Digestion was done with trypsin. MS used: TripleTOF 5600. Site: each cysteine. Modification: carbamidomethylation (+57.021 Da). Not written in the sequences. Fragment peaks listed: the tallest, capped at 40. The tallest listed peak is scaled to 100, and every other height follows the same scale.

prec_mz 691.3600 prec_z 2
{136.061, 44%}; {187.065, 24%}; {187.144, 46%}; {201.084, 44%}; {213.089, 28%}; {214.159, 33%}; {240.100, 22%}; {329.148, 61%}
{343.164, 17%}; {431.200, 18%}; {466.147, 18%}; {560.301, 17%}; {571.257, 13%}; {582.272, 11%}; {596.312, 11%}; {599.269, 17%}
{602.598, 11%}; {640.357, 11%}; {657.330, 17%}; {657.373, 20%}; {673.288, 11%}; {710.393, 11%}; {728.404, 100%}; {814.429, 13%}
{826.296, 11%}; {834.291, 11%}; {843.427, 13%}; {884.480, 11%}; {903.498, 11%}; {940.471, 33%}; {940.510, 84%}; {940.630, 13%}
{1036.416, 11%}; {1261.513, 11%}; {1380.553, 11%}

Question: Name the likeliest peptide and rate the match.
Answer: AEQLPDAPSINAR (confidence 99%)

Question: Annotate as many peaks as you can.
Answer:
- b2, 201.084
- b3, 329.148
- y6, 657.373
- y7-18, 710.393
- y7, 728.404
- y8, 843.427
- y9, 940.471